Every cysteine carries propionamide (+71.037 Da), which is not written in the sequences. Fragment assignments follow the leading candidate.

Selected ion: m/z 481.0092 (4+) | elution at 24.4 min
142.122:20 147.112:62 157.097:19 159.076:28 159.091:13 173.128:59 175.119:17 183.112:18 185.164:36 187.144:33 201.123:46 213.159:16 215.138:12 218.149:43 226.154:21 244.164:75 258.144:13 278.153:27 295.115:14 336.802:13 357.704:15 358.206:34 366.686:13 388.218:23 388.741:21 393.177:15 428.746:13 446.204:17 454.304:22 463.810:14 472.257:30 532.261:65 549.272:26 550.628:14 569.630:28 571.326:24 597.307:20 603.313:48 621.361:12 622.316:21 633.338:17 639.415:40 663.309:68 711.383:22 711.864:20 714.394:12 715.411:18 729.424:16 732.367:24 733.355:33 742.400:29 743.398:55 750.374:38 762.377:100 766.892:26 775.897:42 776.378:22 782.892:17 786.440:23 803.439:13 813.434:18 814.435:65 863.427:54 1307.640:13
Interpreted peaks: 147.11 -> y1 | 244.16 -> y2 | 454.30 -> y4 | 639.42 -> y6 | 388.74 -> y7++ | 711.38 -> y12++ | 775.90 -> y13++ | 550.63 -> y14+++ | 569.63 -> y15+++ | 603.31 -> y16+++ | 215.14 -> b2 | 743.40 -> b7 | 782.89 -> b14++ | 226.15 -> y2-H2O | 766.89 -> y13-H2O++ | 187.14 -> a2 | 258.14 -> int. TGV | 159.09 -> imm. W
Peptide matches:
#1 ITGVEDKESWHGKPLPK | high
Calculated mass: 1920.0105 Da
Error: -1.5 ppm
Share of listed intensity explained: 31%
Bond coverage: 12 of 16
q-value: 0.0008
From protein: Transketolase (TKT, P29401)
Residues: 248-264
Precursor neutral mass: 1920.008 Da
Peptide ends: one end was not made by the enzyme

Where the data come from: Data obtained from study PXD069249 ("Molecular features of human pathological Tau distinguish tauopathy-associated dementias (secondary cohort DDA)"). Taxonomy: Homo sapiens. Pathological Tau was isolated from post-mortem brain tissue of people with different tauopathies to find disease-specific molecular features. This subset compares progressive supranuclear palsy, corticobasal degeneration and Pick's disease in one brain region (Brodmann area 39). Sample details: material: brain tissue, Brodmann area 39; extract: sarkosyl-insoluble fraction; clinical group: Pick's disease. Cleavage enzyme: trypsin. The spectra come from Q Exactive HF, and fragmentation was by HCD.